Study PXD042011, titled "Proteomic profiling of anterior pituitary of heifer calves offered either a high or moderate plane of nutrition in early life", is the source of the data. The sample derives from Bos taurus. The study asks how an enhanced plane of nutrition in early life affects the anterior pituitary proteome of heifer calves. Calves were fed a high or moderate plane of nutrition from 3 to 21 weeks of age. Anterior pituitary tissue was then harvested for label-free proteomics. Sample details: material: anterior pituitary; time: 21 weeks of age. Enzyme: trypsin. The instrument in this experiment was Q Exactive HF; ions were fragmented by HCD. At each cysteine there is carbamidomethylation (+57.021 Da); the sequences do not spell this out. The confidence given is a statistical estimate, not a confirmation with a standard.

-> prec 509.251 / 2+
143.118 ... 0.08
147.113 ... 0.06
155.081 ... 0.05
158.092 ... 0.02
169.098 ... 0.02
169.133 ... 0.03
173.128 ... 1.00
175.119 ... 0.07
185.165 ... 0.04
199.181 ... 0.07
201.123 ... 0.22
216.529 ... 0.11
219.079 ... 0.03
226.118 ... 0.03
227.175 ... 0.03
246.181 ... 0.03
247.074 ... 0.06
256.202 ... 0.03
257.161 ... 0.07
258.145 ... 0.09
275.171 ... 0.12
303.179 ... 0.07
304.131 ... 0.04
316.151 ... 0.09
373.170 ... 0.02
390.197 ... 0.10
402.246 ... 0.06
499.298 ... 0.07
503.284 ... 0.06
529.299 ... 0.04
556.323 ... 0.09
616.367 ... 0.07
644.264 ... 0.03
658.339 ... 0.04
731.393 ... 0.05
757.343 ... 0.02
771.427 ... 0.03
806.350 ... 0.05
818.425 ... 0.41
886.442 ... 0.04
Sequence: MDIEGPEVK (confidence 90%)
Monoisotopic mass: 1016.4848 Da; Protein: AHNAK nucleoprotein (AHNAK, A0A3Q1NE82); Organism: Bos taurus; Measured neutral mass: 1016.487 Da
Annotation:
147.113 y1 +K
246.181 y2 +V
529.299 y5 +GPE
658.339 y6 +E
771.427 y7 +I
247.074 b2 +MD
219.079 a2